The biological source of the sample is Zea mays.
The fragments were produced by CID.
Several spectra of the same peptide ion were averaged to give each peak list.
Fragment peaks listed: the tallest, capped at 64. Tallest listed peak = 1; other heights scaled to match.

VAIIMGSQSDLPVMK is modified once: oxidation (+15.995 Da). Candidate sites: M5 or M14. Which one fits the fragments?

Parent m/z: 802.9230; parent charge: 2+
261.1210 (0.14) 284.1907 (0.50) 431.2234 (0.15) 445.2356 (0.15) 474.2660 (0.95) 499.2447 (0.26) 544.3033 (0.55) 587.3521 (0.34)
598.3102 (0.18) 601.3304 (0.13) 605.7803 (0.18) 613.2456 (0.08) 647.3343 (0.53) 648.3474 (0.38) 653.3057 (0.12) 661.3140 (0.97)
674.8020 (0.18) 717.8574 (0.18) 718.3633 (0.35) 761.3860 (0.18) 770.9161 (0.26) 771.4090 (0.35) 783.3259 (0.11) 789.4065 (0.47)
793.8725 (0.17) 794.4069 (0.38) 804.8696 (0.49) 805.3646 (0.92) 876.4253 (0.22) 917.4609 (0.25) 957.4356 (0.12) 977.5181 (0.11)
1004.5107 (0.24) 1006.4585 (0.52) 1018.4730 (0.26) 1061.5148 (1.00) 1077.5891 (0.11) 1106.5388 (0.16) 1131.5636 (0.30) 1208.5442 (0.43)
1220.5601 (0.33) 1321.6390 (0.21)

With the modification at M5, the peptide reads VAIIM[Oxidation]GSQSDLPVMK. Modification at M5 explains y4 at 474.2660, b5 at 544.3033 and y10 at 1061.5148; modification at M14 does not.

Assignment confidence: confident, 99%
Peak annotations:
ion	m/z
y10	1061.5148
y12++	661.3140
y4	474.2660
b5	544.3033
b3	284.1907
y7	789.4065
y11	1208.5442
p-NH3++	794.4069
y7-H2O	771.4090
y5	587.3521
b11	1131.5636
p-CH4SO++	770.9161
b10	1018.4730
y8	917.4609
y9	1004.5107
y12	1321.6390
y13++	717.8574
int AIIM[Oxidation]	445.2356
int IIM[Oxidation]G	431.2234
y2-NH3	261.1210
b6	601.3304